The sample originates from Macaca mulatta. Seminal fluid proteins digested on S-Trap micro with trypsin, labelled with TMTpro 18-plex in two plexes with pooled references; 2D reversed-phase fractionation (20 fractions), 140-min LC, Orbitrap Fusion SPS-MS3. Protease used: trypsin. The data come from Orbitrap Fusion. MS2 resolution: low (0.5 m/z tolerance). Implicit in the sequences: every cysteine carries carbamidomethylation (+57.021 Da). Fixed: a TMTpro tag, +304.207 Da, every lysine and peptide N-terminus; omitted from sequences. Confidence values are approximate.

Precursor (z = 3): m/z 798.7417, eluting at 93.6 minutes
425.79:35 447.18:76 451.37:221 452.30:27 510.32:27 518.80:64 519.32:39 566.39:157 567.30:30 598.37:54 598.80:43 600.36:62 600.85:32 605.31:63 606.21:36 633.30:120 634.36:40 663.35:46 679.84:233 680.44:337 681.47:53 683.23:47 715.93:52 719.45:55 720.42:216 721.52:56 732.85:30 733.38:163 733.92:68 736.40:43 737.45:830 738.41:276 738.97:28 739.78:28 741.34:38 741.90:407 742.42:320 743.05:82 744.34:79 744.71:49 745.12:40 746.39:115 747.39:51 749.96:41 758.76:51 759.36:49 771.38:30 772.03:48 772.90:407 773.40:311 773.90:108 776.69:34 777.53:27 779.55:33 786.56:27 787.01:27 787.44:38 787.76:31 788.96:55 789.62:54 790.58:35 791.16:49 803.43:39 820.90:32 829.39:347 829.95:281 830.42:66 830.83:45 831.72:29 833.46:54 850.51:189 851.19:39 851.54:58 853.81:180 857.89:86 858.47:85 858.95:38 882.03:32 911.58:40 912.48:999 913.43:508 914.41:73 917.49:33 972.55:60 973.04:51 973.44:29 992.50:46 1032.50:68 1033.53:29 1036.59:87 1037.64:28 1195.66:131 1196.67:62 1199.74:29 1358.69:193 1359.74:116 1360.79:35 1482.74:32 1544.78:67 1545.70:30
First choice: NYCGLPGEYWLGNDK - very high, 99%
PTMs: only the fixed ones | Elemental formula: C96[13C]14H162N22[15N]4O31S | Calculated monoisotopic mass: 2393.1971 Da | Error: +2.6 ppm | Share of listed intensity explained: 64% | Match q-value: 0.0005 | Precursor neutral mass: 2393.203 Da | Order not shown by the fragments: N1-C3, G4-L5, P6-E8
Fragment ions: y1 at 451.37; y1 isotope at 452.30; y2 at 566.39; y2 isotope at 567.30; b8++ at 598.37; y7++ at 600.36; y3-NH3 at 663.35; b9++ at 679.84; y3 at 680.44; y3 isotope at 681.47; y4-H2O at 719.45; y4-NH3 at 720.42; y4-NH3 isotope at 721.52; y4 at 737.45; y4 isotope at 738.41; y10++ at 741.90; b3 at 742.42; b10++ at 772.90; b11++ at 829.39; y5-NH3 at 833.46; y5 at 850.51; b12++ at 857.89; b5 at 912.48; b5 isotope at 913.43; b6-NH3 at 992.50; y6 at 1036.59; y6 isotope at 1037.64; b8 at 1195.66; b8 isotope at 1196.67; y7 at 1199.74; b9 at 1358.69; b9 isotope at 1359.74; y10 at 1482.74; b10 at 1544.78; b10 isotope at 1545.70